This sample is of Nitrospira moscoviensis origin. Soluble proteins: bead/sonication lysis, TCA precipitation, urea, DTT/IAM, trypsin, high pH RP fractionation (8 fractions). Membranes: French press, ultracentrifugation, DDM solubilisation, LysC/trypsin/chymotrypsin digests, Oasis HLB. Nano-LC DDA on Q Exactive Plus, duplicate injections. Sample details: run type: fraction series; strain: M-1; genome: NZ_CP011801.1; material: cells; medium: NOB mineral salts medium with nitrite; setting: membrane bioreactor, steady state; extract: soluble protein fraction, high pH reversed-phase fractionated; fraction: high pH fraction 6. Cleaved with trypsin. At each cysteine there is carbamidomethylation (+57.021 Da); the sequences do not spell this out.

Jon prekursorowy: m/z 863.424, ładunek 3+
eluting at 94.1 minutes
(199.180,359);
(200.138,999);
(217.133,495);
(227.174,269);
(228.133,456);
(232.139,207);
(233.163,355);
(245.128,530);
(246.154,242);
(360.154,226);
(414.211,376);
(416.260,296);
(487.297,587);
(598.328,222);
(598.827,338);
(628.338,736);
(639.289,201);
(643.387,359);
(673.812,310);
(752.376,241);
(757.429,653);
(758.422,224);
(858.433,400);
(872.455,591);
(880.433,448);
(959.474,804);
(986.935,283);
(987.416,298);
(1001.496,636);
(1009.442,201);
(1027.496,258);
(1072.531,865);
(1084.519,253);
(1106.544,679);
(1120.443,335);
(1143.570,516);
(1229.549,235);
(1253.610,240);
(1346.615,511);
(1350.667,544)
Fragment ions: 246.154 y2; 416.260 y4; 487.297 y5; 643.387 y7; 757.429 y8; 872.455 y9; 1001.496 y10; 1072.531 y11; 1143.570 y12; 227.174 b2; 639.289 b5; 752.376 b6; 880.433 b8; 1027.496 b9; 1084.519 b10; 1346.615 b12; 673.812 b12++; 199.180 a2; 228.133 int GVA
Assignment: LLCDHLGAFGFDVAAEDNGVAGLAR
Certainty: 99%
Not ruled out: none found
Mods: only the fixed ones | Theoretical neutral mass: 2587.2489 Da | Share of listed intensity explained: 48% | Cleavages seen: 16 of 24 | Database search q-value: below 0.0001 | Taxon: Nitrospira moscoviensis | Order not shown by the fragments: C3-H5, G7-A8, F11-D12, G19-V20, G22-L23, A24-R25